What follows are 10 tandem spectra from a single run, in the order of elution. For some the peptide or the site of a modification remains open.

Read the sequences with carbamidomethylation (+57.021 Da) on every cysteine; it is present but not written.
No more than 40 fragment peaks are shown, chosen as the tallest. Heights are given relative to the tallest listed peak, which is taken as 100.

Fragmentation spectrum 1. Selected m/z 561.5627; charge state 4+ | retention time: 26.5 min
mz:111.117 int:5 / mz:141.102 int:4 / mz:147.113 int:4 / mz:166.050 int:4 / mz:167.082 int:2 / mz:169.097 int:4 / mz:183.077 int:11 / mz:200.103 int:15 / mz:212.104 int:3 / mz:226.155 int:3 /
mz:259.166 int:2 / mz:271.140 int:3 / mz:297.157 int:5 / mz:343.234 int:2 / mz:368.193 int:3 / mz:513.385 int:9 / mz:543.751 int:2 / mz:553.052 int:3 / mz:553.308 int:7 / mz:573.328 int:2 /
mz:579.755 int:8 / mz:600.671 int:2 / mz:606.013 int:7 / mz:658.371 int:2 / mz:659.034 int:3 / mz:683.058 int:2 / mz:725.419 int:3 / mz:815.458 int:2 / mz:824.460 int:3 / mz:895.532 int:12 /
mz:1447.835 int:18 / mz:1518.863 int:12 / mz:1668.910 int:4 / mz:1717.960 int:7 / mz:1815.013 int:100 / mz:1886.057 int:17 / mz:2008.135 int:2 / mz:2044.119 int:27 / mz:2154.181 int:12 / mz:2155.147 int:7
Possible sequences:
#1 AQASAPAQAPKGAQAPKGAQAPVK [90%]
Calculated mass: 2242.2182 Da
Bond coverage: 10 of 23
Order not fixed by the main ion series: A1-Q2, A7-Q8, P10-A15, P16-A21, P22-V23
Peak assignments:
y1 147.113
y3 343.234
y9 895.532
y15 1447.835
y16 1518.863
y18 1717.960
y18^3 573.328
y19 1815.013
y20 1886.057
y21^3 658.371
y22 2044.119
b2 200.103
b3 271.140
y17-17^2 815.458
y23-18 2154.181
y23-17 2155.147
b2-17 183.077
internal AP-28 141.102
internal AP 169.097
internal PK 226.155
internal PAQ 297.157
internal APAQ 368.193
internal PKGAQA 553.308

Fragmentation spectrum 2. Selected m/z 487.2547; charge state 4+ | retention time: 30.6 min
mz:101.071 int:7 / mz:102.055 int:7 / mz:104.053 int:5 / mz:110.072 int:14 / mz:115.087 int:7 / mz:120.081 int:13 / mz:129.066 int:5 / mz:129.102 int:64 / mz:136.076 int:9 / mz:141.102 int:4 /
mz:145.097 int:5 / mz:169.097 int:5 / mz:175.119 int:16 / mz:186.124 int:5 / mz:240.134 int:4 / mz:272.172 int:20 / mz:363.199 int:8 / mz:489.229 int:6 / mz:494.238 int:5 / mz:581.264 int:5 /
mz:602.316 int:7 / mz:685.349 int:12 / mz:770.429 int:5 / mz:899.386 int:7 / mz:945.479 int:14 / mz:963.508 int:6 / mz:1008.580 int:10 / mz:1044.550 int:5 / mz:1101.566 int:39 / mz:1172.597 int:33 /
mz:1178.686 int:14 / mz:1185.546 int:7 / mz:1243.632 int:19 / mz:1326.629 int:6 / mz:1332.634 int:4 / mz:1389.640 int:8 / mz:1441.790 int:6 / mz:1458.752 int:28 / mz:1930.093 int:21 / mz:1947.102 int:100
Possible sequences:
#1 KSTGDITAAGVTEASREPR [99%]
Calculated mass: 1944.9865 Da
Bond coverage: 9 of 18
Order not fixed by the main ion series: K1-D5, T12-E17
Peak assignments:
y1 175.119
y2 272.172
y8 945.479
y9 1044.550
y10 1101.566
y11 1172.597
y12 1243.632
b5 489.229
b6 602.316
b7-18 685.349
Imm-E 102.055

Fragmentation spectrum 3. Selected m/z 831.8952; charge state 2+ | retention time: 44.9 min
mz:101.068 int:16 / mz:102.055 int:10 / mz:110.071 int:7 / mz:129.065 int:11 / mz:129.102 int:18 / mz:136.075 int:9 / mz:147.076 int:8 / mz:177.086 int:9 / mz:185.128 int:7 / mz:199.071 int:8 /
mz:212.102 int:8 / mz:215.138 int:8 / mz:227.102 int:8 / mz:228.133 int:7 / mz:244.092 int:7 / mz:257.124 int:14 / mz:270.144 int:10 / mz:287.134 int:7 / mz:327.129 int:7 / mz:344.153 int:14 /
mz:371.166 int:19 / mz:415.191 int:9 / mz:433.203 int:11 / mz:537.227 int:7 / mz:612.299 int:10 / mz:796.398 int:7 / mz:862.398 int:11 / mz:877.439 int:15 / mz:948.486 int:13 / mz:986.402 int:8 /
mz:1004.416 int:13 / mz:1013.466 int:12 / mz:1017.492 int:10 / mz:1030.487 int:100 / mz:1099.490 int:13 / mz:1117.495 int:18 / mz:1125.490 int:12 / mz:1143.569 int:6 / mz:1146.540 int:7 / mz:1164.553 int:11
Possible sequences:
#1 TSVQTEDDQLIAGQSA [90%]
Calculated mass: 1661.7744 Da
Bond coverage: 6 of 15
Order not fixed by the main ion series: T1-T5, D7-Q9, A12-Q14, S15-A16
Peak assignments:
y2 177.086
y5 433.203
y10 1017.492
y11 1146.540
b9 1004.416
b10 1117.495
y3-18 287.134
y4-18 344.153
y5-18 415.191
b3-18 270.144
b9-18 986.402
b10-18 1099.490
internal AGQ 257.124
Imm-E 102.055

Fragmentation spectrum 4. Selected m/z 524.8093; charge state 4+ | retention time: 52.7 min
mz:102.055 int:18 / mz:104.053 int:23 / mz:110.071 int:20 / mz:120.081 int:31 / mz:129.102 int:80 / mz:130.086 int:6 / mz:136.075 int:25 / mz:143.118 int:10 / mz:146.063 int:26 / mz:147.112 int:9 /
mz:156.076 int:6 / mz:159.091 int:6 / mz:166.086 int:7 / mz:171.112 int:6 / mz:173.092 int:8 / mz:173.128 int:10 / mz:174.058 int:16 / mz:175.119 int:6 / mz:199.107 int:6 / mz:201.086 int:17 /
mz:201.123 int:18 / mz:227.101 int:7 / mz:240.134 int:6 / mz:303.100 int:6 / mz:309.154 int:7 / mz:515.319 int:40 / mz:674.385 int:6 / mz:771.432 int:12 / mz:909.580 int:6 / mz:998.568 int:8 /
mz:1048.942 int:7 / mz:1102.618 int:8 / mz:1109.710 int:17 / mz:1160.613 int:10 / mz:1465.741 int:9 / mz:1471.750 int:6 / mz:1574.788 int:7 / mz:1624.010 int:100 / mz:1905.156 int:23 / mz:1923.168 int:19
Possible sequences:
#1 (ac)-MEAVPEKKKKVATVPGTLK [90%]
Calculated mass: 2095.2075 Da
Bond coverage: 5 of 18
Order not fixed by the main ion series: A3-V4, P5-V14, P15-L18
Peak assignments:
y1 147.112
y5 515.319
y15 1624.010
y18 1923.168
b1 174.058
b2 303.100
y1-18 129.102
y1-17 130.086
y4-17^2 201.123
y18-18 1905.156
a1 146.063
internal AV-28 143.118
internal AV 171.112
internal AT 173.092
internal PE-28 199.107
internal EA 201.086
internal PE 227.101
Imm-E 102.055
Imm-M 104.053

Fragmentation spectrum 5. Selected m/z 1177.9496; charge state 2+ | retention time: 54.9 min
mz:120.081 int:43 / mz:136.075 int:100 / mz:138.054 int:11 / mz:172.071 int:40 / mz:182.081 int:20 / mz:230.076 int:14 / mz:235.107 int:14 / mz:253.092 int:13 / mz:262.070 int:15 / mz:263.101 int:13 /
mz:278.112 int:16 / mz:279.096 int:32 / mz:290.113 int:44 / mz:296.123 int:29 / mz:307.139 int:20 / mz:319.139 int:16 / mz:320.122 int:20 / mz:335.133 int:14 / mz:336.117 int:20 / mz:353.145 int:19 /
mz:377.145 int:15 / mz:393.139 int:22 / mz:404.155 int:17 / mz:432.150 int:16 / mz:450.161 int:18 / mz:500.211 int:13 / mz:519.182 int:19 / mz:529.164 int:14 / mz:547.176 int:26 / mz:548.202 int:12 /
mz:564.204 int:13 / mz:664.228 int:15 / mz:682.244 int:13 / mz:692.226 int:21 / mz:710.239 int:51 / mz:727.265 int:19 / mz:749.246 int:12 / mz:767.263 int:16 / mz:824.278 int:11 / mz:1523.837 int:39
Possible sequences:
#1 GGGYDNYGGGNYGSGSYNDFGNY [90%]
Calculated mass: 2353.8784 Da
Bond coverage: 9 of 22
Order not fixed by the main ion series: G8-D19
Peak assignments:
y1 182.081
y2 296.123
y3 353.145
y4 500.211
b3 172.071
b4 335.133
b5 450.161
b6 564.204
b7 727.265
y2-18 278.112
y2-17 279.096
y3-17 336.117
b5-18 432.150
b6-17 547.176
b7-17 710.239
b8-17 767.263
b9-17 824.278
a4 307.139
internal DN 230.076
internal DF-28 235.107
internal DF 263.101
internal FGN 319.139
internal DFG 320.122
internal NDF 377.145
internal YDN 393.139
Imm-F 120.081
Imm-Y 136.075

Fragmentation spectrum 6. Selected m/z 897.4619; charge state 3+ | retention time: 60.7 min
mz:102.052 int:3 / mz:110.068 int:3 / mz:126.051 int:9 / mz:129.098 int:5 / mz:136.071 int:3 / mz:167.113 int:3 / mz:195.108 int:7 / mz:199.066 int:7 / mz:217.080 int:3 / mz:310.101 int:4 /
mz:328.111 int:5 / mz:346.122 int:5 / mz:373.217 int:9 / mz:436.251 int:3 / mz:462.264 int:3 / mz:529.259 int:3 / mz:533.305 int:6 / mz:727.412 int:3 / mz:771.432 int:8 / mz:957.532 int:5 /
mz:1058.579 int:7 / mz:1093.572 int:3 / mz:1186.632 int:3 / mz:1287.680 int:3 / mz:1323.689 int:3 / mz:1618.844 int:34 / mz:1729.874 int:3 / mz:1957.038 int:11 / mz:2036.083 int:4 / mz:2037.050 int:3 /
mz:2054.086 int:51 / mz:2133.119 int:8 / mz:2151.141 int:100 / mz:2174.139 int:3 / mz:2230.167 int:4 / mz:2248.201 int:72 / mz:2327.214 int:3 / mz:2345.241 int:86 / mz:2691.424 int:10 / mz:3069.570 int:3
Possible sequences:
#1 EESPPPLPERTPESFVLADMPVRP [60%]
Peak assignments:
y18 2054.086
y19 2151.141
y20 2248.201
y21 2345.241
b3 346.122
y18-18 2036.083
y18-17 2037.050
y19-18 2133.119
y20-18 2230.167
y21-18 2327.214
b3-18 328.111

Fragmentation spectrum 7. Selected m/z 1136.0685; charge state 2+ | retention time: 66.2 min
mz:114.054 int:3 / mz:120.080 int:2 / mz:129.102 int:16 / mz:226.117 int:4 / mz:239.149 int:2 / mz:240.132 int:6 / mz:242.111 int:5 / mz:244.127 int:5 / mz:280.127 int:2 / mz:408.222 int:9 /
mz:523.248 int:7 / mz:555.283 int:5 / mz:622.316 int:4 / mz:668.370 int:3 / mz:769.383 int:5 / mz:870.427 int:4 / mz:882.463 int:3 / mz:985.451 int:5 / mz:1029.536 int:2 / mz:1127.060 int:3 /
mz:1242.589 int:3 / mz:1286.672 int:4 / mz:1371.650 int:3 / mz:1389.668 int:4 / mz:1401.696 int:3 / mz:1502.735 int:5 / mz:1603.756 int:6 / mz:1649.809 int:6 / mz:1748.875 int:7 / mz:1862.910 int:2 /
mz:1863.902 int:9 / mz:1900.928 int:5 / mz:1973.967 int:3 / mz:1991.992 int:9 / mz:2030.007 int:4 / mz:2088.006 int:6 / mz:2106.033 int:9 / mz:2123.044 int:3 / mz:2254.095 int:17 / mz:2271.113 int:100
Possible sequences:
#1 (ac)-AQKGQLSDDEKFLFVDKNF [99%]
Calculated mass: 2270.1219 Da
Bond coverage: 14 of 18
Order not fixed by the main ion series: K3-Q5, S7-D8, E10-K11
Peak assignments:
y2 280.127
y3 408.222
y4 523.248
y5 622.316
y6 769.383
y7 882.463
y8 1029.536
y10 1286.672
y11 1401.696
y13 1603.756
y17 2030.007
b1 114.054
b2 242.111
b5 555.283
b6 668.370
b8 870.427
b9 985.451
b11 1242.589
b12 1389.668
b13 1502.735
b14 1649.809
b15 1748.875
b16 1863.902
b17 1991.992
b18 2106.033
b12-18 1371.650
parent-18^2 1127.060
parent 2271.113
internal DK 244.127
Imm-F 120.080

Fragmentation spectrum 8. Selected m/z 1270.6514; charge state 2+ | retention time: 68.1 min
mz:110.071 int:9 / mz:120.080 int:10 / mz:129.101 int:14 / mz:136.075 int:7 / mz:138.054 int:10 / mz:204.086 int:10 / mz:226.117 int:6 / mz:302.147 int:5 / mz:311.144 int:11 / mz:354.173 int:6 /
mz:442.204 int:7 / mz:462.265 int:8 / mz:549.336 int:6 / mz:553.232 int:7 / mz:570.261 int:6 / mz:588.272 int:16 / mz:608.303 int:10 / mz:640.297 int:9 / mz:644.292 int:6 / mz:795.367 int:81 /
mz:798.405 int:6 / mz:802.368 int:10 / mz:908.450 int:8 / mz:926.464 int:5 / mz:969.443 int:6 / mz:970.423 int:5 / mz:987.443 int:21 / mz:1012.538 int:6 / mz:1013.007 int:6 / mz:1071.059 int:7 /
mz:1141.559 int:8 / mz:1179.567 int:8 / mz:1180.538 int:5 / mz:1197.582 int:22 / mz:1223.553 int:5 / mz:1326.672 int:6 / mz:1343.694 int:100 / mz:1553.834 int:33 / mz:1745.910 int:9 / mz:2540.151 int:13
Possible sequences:
#1 GNLDPFGTGQPLPPLQIPQQSAQH [90%]
Calculated mass: 2539.2819 Da
Bond coverage: 9 of 23
Order not fixed by the main ion series: G1-D4, P5-F6, G7-T8, G9-Q10, P11-L12, P13-Q16, P18-Q19, S21-H24
Peak assignments:
y4 442.204
y5 570.261
y7 795.367
y8 908.450
y12 1343.694
y14 1553.834
y20^2 1071.059
b6 644.292
b8 802.368
b10 987.443
b12 1197.582
b17 1745.910
y5-17 553.232
y12-17 1326.672
b10-18 969.443
b10-17 970.423
b12-18 1179.567
b12-17 1180.538
internal QP 226.117
internal PFG 302.147
internal PQQ 354.173
internal PPLQI 549.336
internal PFGTGQ 588.272
internal PQQSAQ 640.297
Imm-H 110.071
Imm-F 120.080

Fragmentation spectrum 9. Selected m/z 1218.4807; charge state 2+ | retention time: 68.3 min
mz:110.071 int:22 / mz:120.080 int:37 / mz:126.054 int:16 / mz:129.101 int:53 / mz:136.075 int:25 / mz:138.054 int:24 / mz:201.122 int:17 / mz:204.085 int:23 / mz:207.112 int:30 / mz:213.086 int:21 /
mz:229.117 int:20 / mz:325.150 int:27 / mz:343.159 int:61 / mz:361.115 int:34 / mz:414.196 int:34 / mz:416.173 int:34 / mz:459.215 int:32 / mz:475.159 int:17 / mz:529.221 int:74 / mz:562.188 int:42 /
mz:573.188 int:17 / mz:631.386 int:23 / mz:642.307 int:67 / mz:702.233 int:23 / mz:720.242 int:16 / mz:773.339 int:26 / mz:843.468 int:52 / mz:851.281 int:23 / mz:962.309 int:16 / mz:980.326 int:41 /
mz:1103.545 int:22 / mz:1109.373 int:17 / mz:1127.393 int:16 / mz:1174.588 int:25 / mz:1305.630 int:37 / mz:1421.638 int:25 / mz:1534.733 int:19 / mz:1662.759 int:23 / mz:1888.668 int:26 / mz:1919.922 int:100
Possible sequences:
#1 TGEGMDEMEFTEAESNMNDLVS [60%]
Peak assignments:
b7 720.242
b8 851.281
b9 980.326
b10 1127.393
b6-18 573.188
b7-18 702.233
b9-18 962.309
b10-18 1109.373
Imm-F 120.080

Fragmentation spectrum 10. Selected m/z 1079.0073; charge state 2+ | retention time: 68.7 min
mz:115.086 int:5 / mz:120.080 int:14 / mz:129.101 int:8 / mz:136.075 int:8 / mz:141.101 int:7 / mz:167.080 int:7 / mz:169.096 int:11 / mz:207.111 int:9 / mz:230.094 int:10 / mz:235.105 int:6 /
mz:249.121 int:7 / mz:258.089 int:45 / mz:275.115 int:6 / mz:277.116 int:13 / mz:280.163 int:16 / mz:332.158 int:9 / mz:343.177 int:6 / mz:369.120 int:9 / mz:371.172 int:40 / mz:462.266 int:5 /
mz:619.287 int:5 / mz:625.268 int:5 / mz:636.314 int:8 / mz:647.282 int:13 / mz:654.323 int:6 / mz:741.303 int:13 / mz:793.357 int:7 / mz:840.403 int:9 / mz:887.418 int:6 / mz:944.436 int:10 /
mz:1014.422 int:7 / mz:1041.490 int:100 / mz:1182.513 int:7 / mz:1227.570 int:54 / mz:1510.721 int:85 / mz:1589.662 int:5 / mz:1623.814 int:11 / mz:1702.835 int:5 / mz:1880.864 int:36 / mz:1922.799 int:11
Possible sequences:
#1 FEPCLPSVWPGPCRPVVC [90%]
Calculated mass: 2156.0006 Da
Bond coverage: 7 of 17
Order not fixed by the main ion series: F1-E2, P3-C4, P6-V8, P12-C18
Peak assignments:
y7 887.418
y8 944.436
y9 1041.490
y10 1227.570
y13 1510.721
y14 1623.814
b2 277.116
b5 647.282
a2 249.121
a5 619.287
internal PC-28 230.094
internal PC 258.089
internal PCL 371.172
internal PCLPSV 654.323
Imm-F 120.080

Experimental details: Source organism: Mus musculus. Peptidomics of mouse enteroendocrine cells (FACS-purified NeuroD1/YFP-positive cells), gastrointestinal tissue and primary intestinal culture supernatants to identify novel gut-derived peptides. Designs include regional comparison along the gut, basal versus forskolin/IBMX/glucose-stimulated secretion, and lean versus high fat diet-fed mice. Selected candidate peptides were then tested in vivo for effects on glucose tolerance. FACS-sorted cells or tissue homogenised in 6 M guanidine HCl, 80% acetonitrile precipitation, HLB µElution SPE, reduction and alkylation; nano-flow LC-MS/MS on Q Exactive Plus, data-dependent acquisition, PEAKS identification. No enzymatic digestion preceded the measurement of these peptides.